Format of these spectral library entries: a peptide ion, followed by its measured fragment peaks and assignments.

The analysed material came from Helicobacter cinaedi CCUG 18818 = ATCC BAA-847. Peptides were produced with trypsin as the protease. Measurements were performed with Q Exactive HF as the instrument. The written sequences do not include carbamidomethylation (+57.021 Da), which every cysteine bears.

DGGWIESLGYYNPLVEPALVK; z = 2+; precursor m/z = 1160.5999
527.356 / 100 y5
159.092 / 71 immonium W
965.602 / 55 y9
416.155 / 51 b4
388.160 / 41 a4
656.396 / 38 y6
1462.784 / 35 y13
638.388 / 26 y6-H2O
1242.703 / 24 y11
1079.640 / 21 y10
213.663 / 20
755.464 / 18 y7
303.999 / 18
301.129 / 15 int(GGW)
1663.887 / 15 y15 isotope
529.240 / 15 b5
1341.704 / 15
381.251 / 13 int(PALV)
439.258 / 13
745.308 / 13 b7
282.181 / 13 int(PAL)
1405.763 / 12 y12
304.042 / 12
527.198 / 11
1662.877 / 11 y15
1175.649 / 10
230.078 / 10 b3
136.076 / 10 immonium Y
699.323 / 10
411.227 / 10
246.181 / 10 y2
298.139 / 9 int(EPA)
255.109 / 9
353.255 / 9
310.210 / 9 int(PLV)
501.242 / 9 a5
187.087 / 8
244.109 / 8 int(GW)
889.483 / 8
216.098 / 8
313.115 / 8
173.128 / 7
393.218 / 7
120.081 / 7
338.207 / 7
932.456 / 7
248.353 / 7
316.158 / 7
212.103 / 7 int(NP)
510.296 / 7
329.954 / 6
147.111 / 6 y1
146.709 / 5
129.102 / 5 y1-H2O
125.755 / 5
104.752 / 4
Match probability: 99%